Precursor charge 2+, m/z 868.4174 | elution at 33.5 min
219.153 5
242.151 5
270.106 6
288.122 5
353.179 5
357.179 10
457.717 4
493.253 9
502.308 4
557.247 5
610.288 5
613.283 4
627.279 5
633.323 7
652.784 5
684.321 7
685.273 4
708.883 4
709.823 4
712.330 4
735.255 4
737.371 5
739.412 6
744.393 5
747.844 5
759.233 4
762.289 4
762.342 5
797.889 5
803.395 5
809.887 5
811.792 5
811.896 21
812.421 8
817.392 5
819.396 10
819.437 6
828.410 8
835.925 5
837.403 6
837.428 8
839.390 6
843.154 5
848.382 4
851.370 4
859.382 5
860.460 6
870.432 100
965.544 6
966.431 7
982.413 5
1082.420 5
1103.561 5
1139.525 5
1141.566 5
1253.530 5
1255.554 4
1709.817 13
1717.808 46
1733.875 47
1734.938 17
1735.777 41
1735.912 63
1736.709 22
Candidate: QLQLDTAM[Oxidation]WDTAQAK 35%
Fragment annotation: 819.396 (y7) | 633.323 (y6) | 966.431 (y8) | 242.151 (b2) | 353.179 (b3-NH3) | 1253.530 (y11) | 627.279 (y11^2+) | 747.844 (y13^2+)

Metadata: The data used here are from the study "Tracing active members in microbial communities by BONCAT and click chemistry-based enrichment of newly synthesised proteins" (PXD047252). Species listed for the study: Saccharomyces cerevisiae and Escherichia coli str. K-12 substr. W3110. Recorded for this sample: extract: newly synthesised protein eluate (amino acid-blocked streptavidin beads). The protein sample was treated with trypsin for digestion. Recorded on Bruker Daltonics timsTOF series.